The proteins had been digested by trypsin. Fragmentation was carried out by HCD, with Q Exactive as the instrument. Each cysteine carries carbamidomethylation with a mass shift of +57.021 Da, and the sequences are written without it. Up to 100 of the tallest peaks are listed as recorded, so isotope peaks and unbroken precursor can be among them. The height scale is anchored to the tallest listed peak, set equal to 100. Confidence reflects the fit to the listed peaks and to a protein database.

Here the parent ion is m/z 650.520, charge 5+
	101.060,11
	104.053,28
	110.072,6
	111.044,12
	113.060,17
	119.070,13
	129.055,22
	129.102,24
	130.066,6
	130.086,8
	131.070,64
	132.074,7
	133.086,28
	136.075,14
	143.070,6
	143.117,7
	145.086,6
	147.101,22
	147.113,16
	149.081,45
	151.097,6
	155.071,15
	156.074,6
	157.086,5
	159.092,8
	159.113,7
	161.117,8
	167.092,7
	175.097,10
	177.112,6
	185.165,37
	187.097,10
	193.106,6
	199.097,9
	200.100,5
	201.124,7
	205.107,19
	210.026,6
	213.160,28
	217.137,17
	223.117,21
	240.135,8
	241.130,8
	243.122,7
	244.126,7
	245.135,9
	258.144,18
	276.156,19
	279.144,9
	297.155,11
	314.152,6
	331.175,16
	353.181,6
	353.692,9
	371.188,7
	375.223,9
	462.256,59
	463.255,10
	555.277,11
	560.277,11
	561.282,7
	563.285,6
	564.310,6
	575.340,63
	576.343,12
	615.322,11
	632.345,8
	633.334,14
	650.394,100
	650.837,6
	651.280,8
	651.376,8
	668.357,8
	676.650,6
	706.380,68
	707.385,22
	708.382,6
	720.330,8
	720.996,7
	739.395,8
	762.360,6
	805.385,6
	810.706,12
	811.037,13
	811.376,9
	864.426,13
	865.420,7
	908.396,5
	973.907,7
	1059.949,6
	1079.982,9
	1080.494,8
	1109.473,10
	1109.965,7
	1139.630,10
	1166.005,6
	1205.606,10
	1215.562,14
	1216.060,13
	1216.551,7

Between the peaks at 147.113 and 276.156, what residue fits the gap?
The residue mass of glutamate (E) is 129.043, which matches the gap of 129.043.

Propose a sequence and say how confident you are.
VLVDHFGYTKDDKHEQDMVN(deam)GIMLSVEK
Assignment confidence: 90%
Other candidates: VLVDHFGYTKDDKHEQDMVNGIMLSVEK via the M+1 peak, probability 5%

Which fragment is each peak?
147.113 (y1), 276.156 (y2), 375.223 (y3), 462.256 (y4), 575.340 (y5), 706.380 (y6), 353.692 (y6 2+), 213.160 (b2), 564.310 (b5), 676.650 (b17 3+), 1079.982 (b18 2+), 720.330 (b18 3+), 1215.562 (b21 2+), 810.706 (b21 3+), 129.102 (y1-H2O), 130.086 (y1-NH3), 258.144 (y2-H2O), 130.066 (y2-NH3 2+), 223.117 (y4-NH3 2+), 185.165 (a2), 104.053 (imm M), 110.072 (imm H), 136.075 (imm Y), 463.255 (y4 isotope), 576.343 (y5 isotope), 707.385 (y6 isotope), 708.382 (y6 2nd isotope), 811.037 (b21 3+ isotope), 811.376 (b21 3+ 2nd isotope), 1216.060 (b21 2+ isotope), 1216.551 (b21 2+ 2nd isotope)

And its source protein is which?
Apolipoprotein B-100 (APOB, P04114), residues 733 to 760.

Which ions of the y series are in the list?
y1, y2, y3, y4, y5 and y6.